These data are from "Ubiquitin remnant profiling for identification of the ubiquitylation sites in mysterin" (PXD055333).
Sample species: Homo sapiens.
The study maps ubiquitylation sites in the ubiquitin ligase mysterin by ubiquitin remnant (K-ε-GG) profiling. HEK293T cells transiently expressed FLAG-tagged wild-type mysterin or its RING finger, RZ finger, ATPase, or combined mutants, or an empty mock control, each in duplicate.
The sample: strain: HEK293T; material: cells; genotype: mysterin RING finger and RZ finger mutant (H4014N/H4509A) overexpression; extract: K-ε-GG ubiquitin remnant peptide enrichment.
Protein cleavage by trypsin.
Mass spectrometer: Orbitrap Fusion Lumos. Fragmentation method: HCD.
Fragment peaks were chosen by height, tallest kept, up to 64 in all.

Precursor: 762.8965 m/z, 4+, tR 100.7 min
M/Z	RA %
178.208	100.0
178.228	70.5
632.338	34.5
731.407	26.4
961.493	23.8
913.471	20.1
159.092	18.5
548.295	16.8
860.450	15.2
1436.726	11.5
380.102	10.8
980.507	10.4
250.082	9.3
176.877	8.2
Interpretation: LKENADLEWTAVK(+114.04)QSFLTEVEQLSR - 80%; LK(+114.04)ENADLEWTAVKQSFLTEVEQLSR - 10%
Too few site-determining ions to place the modification firmly.
Neutral mass: 3047.557 Da
Fragment matches for the leading candidate:
* 632.338 = y5+
* 731.407 = y6+
* 860.450 = y7+
* 961.493 = y8+
* 1436.726 = y12+
* 913.471 = b8+
* 159.092 = immonium W